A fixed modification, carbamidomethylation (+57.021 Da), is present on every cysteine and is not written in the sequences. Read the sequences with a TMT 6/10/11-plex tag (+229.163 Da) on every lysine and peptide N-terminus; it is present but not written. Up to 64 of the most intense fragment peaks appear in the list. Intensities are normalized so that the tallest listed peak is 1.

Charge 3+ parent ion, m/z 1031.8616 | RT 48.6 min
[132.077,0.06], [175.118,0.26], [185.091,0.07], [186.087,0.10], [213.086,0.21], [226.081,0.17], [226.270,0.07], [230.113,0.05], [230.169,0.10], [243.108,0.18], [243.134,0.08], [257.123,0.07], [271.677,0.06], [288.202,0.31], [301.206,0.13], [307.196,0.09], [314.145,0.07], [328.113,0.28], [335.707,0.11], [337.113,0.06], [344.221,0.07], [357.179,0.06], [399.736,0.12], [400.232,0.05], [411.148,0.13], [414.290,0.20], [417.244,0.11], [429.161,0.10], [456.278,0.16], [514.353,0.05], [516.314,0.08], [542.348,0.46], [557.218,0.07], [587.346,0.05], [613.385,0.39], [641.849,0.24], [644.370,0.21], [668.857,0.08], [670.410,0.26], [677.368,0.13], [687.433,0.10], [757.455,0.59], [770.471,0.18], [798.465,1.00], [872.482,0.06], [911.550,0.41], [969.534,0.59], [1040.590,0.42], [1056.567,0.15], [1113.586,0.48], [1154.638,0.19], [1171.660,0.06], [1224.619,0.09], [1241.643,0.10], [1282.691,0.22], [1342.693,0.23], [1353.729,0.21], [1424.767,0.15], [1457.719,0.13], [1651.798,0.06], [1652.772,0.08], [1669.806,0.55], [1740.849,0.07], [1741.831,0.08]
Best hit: ALQAGQLENQAAPDDTQGSPDLGAVELR 99%
Elemental formula: C127[13C]4H214N37[15N]O48
Cleavages seen: 26 of 27
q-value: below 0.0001
Protein: Serine/threonine-protein kinase N1 (PKN1, Q16512)
Stretches of unproven order: P13-D14
What each peak is: y1 (175.12), internal SP (185.09), internal GQ (186.09), internal PD (213.09), internal TQ (230.11), intact tag (230.17), internal NQ (243.11), internal LE (243.13), internal QAG (257.12), y2 (288.20), b1 (301.21), internal NQA (314.15), internal PDD (328.11), b2 (414.29), y3 (417.24), internal PDDT (429.16), a3 (514.35), y4 (516.31), b3 (542.35), internal PDDTQ (557.22), y5 (587.35), b4 (613.39), y6 (644.37), b5 (670.41), y7 (757.46), a6 (770.47), b6 (798.47), y8 (872.48), b7 (911.55), y9 (969.53), b8 (1040.59), y10 (1056.57), y11 (1113.59), b9 (1154.64), y12-NH3 (1224.62), y12 (1241.64), b10 (1282.69), y13 (1342.69), b11 (1353.73), b12 (1424.77), y14 (1457.72), y16-H2O (1651.80), y16-NH3 (1652.77), y16 (1669.81), y17 (1740.85)

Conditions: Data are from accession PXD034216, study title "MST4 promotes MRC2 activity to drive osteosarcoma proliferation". The analysed material came from Homo sapiens. Experimental condition: strain: SaOS-2; material: osteosarcoma cells; tmt mix: MST4 overexpression and empty vector control, three replicates each. The digestion used trypsin. Acquisition: HCD on Orbitrap Fusion.